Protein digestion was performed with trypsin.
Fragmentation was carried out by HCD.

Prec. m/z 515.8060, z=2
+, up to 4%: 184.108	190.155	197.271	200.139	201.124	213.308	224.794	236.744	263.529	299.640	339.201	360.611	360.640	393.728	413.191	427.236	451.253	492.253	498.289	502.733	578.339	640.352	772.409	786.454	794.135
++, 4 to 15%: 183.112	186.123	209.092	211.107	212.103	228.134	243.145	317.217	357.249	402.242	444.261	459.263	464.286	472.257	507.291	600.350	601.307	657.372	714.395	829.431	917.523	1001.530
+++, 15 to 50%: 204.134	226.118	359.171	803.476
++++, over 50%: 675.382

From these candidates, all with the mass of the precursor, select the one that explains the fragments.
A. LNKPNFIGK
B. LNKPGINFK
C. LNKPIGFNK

A - LNKPNFIGK.

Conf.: very strong
What each peak is: 184.108 int PN-CO; 186.123 y2-H2O; 200.139 a2; 204.134 y2; 211.107 b2-NH3; 212.103 int PN; 228.134 b2; 243.145 int NK; 317.217 y3; 339.201 b3-NH3; 359.171 int PNF; 393.728 y7-NH3++; 402.242 y7++; 459.263 y8++; 464.286 y4; 472.257 int PNFI; 507.291 parent-NH3++; 675.382 y6; 714.395 b6; 786.454 y7-NH3; 803.476 y7; 917.523 y8